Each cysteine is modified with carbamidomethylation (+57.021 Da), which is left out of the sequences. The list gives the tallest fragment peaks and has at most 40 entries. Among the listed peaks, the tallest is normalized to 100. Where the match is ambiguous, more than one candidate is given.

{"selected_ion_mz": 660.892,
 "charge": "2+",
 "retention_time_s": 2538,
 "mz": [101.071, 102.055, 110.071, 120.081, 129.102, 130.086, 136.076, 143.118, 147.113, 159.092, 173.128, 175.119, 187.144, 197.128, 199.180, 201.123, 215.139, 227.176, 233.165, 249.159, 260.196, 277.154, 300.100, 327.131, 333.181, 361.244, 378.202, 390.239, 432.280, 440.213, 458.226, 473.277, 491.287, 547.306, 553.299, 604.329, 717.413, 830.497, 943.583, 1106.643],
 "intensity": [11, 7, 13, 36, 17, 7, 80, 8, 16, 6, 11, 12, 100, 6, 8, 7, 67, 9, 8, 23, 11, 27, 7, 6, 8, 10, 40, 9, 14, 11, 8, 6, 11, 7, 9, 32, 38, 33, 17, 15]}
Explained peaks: 129.102 is y1-H2O, 130.086 is y1-NH3, 136.076 is imm Y, 147.113 is y1, 187.144 is a2, 197.128 is b2-H2O, 199.180 is internal LI-CO, 215.139 is b2, 227.176 is internal LI, 249.159 is internal LY-CO, 260.196 is y2, 277.154 is internal LY, 361.244 is y3, 378.202 is b3, 390.239 is internal LYL, 432.280 is y4, 473.277 is b4-H2O, 491.287 is b4, 547.306 is y5, 604.329 is y6, 717.413 is y7, 830.497 is y8, 943.583 is y9, 1106.643 is y10
What it could be: {"TLYLIIGDATLK": 0.99}
Monoisotopic mass: 1319.7701 Da; Matched intensity: 78%; Bond coverage: 10 of 11; Protein match: Dolichyl-diphosphooligosaccharide--protein glycosyltransferase subunit 2 (RPN2, P04844); Protein positions: 480-491

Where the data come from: Material from Homo sapiens was analysed. Precursor fragmentation: HCD.